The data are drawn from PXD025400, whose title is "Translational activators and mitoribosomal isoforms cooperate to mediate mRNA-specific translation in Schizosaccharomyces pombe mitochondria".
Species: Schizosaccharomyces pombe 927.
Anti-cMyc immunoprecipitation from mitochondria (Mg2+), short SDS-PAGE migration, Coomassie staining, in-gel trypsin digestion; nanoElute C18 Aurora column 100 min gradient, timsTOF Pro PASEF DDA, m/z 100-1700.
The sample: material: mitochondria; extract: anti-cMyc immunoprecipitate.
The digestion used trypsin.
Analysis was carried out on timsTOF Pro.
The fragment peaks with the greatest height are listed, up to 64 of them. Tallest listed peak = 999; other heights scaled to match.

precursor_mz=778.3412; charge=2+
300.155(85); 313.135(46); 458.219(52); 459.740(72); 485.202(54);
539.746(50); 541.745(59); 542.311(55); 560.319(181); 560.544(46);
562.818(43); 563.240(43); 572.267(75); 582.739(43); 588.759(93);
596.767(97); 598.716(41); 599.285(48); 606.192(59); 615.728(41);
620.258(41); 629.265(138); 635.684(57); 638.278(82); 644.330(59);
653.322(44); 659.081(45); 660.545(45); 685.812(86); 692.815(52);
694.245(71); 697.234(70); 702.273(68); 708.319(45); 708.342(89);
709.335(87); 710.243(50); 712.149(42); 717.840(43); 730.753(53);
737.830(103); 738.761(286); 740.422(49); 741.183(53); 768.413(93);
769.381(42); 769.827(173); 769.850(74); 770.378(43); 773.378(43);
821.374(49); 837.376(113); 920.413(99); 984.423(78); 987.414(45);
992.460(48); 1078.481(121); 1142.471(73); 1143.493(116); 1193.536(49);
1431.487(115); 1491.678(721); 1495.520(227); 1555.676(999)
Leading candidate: DALNSAM(ox)EEEM(ox)KR (confidence 90%)
Backbone bonds with an ion: 5 of 12; From protein: Pyruvate dehydrogenase E1 component subunit beta, mitochondrial (pdb1, Q09171); Protein's organism: Schizosaccharomyces pombe
Fragment matches: 1555.676 [parent]; 769.827 [parent-NH3++]; 1078.481 [y9-CH4SO]; 837.376 [y6]; 920.413 [y7-CH4SO]; 708.342 [y5]; 300.155 [b3]; 984.423 [y7]; 572.267 [b6]; 1142.471 [y9]; 702.273 [b7-NH3]; 773.378 [y6-CH4SO]; 563.240 [y9-NH3++]; 620.258 [y10-NH3++]